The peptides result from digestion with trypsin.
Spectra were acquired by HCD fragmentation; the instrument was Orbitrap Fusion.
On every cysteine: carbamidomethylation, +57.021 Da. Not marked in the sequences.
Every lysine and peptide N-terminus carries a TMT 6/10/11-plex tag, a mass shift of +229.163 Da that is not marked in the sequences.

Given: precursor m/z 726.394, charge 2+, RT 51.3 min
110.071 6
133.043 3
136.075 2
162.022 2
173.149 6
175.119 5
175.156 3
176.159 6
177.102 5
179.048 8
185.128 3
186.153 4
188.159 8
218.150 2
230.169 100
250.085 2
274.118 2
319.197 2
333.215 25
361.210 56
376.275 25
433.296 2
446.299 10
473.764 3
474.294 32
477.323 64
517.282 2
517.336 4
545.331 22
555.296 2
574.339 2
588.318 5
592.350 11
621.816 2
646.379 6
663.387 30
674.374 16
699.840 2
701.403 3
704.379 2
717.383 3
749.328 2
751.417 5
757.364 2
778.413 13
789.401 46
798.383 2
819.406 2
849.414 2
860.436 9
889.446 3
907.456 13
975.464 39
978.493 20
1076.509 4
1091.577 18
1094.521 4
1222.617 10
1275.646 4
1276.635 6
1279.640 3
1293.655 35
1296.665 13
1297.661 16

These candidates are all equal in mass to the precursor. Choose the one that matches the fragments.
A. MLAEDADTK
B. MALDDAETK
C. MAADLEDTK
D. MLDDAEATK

A
b and y ions matched: 16 for A, 8 for B, 8 for C and 8 for D.

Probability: 99%
Annotation: 230.169 is tag ion; 477.323 is y2; 361.210 is b1; 789.401 is b5; 975.464 is b7; 474.294 is b2; 663.387 is y4; 376.275 is y1; 333.215 is a1; 545.331 is b3; 978.493 is y7; 1091.577 is y8; 674.374 is b4; 907.456 is y6; 778.413 is y5; 592.350 is y3; 446.299 is a2; 860.436 is b6; 646.379 is a4; 1076.509 is b8; 517.336 is a3; 717.383 is p-H2O²⁺; 889.446 is y6-H2O; 185.128 is int(LA); 574.339 is y3-H2O